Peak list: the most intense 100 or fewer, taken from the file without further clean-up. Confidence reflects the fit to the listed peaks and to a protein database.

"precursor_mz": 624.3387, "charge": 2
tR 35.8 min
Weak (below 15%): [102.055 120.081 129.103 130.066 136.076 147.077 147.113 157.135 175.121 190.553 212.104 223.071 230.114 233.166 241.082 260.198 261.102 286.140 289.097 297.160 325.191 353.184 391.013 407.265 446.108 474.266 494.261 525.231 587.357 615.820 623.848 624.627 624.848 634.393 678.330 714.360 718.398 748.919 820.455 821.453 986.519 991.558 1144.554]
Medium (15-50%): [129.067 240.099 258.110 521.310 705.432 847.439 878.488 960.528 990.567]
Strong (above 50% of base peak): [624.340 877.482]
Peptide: EQLGDAINFLK
P(correct): 0.99
Close rivals: none
Modifications: none | Chemical formula: C56H90N14O18 | Mass error: +5.7 ppm | Bonds covered: 9 of 10 | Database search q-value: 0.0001 | From protein: Elongation factor P (efp, A0A1M6GIG3) | Residues: 96-106 | Observed mass: 1246.663 Da | Stretches of unproven order: E1-Q2
Peak assignments:
147.113: y1
260.198: y2
407.265: y3
521.310: y4
634.393: y5
705.432: y6
820.455: y7
877.482: y8
990.567: y9
258.110: b2
129.103: y1-18
240.099: b2-18
241.082: b2-17
353.184: b3-18
525.231: b5-18
102.055: a1
230.114: a2
615.820: p-17^2+
624.340: p^2+
286.140: int LGD
120.081: imm(F)
624.848: p^2+ isotope
821.453: y7 isotope
878.488: y8 isotope

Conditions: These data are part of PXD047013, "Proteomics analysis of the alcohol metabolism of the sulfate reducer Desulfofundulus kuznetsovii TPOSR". Organism: Desulfofundulus sp. TPOSR. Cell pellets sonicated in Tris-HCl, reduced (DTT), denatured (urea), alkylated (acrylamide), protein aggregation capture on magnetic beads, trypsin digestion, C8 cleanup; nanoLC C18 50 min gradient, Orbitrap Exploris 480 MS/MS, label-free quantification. Recorded for this sample: strain: TPOSR (DSM 110707); genome: GCF_011393055.1; material: cells; treatment: lactate (20 mM) as electron donor; time: mid-exponential phase. Peptides were produced with trypsin as the protease. MS/MS on Orbitrap Exploris 480, fragmentation by HCD.